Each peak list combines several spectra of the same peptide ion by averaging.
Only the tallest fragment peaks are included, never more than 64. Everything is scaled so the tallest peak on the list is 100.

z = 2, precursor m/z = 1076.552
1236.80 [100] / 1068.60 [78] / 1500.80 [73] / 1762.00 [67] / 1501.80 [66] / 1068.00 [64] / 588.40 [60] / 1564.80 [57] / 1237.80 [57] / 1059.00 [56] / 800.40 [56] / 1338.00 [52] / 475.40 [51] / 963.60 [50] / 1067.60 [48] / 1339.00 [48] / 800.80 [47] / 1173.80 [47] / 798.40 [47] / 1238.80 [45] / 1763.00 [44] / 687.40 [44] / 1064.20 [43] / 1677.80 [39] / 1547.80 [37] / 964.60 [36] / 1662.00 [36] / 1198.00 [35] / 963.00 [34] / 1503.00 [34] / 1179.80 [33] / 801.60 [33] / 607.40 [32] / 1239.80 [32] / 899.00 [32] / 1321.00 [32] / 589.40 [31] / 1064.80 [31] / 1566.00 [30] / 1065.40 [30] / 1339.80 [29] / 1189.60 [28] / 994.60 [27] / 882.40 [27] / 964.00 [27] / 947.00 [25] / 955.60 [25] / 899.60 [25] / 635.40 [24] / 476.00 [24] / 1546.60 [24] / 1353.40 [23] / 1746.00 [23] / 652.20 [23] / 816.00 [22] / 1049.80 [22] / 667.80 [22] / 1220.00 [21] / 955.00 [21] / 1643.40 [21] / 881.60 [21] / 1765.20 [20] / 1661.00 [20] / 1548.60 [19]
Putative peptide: NLYGGFYTGDTYLVLNTIK
Confidence in the match: 0.99
Monoisotopic mass: 2151.0888 Da; Share of listed intensity explained: 54%; Order not fixed by the main ion series: N1-L2, G4-F6, N16-K19
Interpreted peaks: y4 (475.40), y5 (588.40), y5 iso1 (589.40), b6-NH3 (635.40), b6 (652.20), y6 (687.40), b7-NH3 (798.40), y7 (800.40), y16 2+ (881.60), b8-NH3 (899.60), b9-H2O (955.60), y17 2+ (963.00), y8 (963.60), y9 (1064.80), parent-H2O 2+ (1068.00), y10 (1179.80), b11 (1189.60), y11 (1236.80), y11 iso1 (1237.80), y12 (1338.00), y12 iso1 (1339.00), y13 (1500.80), y13 iso1 (1501.80), b14-H2O (1546.60), b14 (1564.80), b14 iso1 (1566.00), b15-NH3 (1661.00), b15 (1677.80), y16 (1762.00), y16 iso1 (1763.00)

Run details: The biological material was derived from Danio rerio. Which fragmentation method? CID. Fragments were measured at unit resolution, so match them within 0.5 m/z.